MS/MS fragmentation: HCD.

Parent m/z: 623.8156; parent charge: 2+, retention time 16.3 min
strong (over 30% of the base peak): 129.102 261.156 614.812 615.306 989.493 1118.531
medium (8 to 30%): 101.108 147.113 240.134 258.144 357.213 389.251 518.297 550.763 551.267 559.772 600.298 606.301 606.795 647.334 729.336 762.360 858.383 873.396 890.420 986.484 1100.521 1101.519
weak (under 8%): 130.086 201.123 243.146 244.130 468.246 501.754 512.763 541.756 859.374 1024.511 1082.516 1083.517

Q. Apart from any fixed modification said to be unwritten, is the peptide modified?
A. None to report.

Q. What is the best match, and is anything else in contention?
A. KEVQDEEKNK [very high, 99%]

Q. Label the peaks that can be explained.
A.
a(1) 101.108
y(1)-H2O 129.102
y(1)-NH3 130.086
y(1) 147.113
b(2)-H2O 240.134
y(2)-H2O 243.146
y(2)-NH3 244.130
b(2) 258.144
y(2) 261.156
b(3) 357.213
y(3) 389.251
b(4)-NH3 468.246
y(4) 518.297
b(9)-H2O++ 541.756
b(9)++ 550.763
b(9)++ M+1 551.267
y(9)++ 559.772
b(5) 600.298
prec-H2O++ 614.812
prec-NH3++ 615.306
y(5) 647.334
b(6) 729.336
y(6) 762.360
b(7) 858.383
y(7)-NH3 873.396
y(7) 890.420
b(8) 986.484
y(8) 989.493
b(9)-H2O 1082.516
b(9) 1100.521
b(9) M+1 1101.519
y(9) 1118.531

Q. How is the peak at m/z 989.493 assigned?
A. The peak at m/z 989.493 comes from y(8), that is, the last 8 residues (VQDEEKNK), charge 1+.